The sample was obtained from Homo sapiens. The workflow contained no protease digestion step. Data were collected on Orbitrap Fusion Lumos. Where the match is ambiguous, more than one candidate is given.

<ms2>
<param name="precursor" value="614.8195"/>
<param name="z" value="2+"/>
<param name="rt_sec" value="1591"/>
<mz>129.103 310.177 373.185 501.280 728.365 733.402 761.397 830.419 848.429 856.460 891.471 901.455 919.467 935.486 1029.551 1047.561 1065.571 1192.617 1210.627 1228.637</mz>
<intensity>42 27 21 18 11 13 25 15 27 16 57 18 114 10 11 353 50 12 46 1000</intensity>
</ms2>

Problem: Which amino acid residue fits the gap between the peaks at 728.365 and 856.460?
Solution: A gap of 128.095 fits lysine (K), residue mass 128.095.

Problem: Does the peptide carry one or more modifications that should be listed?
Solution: The answer is no.

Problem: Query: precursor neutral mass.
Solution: The expression (m/z − 1.00728) × 2 evaluates to 1227.624 Da.

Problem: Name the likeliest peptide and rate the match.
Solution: RTDKPYSAKY
Match confidence: 0.99

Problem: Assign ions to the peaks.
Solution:
1228.64,prec
1047.56,b9
919.47,b8
891.47,a8
310.18,y2
848.43,b7
761.40,b6
373.19,b3
501.28,b4
901.46,b8-H2O
856.46,y7
830.42,b7-H2O
733.40,a6
1029.55,b9-H2O
728.37,y6

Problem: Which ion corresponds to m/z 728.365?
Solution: That's y6 at m/z 728.365, in other words the last 6 residues (PYSAKY), charge 1+.

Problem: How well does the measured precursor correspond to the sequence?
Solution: The calculated value is m/z 614.8197, and the resulting error is -0.3 ppm.

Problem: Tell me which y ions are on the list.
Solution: y2, y6 and y7.

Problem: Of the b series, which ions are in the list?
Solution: b3, b4, b6, b7, b8 and b9.